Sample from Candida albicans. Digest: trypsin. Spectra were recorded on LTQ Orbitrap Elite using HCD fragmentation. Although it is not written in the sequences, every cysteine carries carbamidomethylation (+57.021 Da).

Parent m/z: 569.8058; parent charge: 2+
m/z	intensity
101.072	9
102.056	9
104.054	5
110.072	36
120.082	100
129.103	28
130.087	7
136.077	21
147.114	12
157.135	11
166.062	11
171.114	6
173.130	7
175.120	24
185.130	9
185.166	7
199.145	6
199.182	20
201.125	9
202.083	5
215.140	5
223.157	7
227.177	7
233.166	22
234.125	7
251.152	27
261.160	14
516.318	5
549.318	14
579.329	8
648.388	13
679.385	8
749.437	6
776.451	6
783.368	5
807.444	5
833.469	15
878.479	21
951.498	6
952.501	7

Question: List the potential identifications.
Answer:
- GTFGQVFQVR 0.99

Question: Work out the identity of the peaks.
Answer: 120.082 F immonium; 175.120 y1+; 833.469 y7+; 549.318 y4+; 648.388 y5+; 101.072 Q immonium; 776.451 y6+

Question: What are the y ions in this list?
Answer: y1, y4, y5, y6 and y7.

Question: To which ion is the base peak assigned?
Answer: That peak, m/z 120.082, is F immonium: the immonium ion of phenylalanine.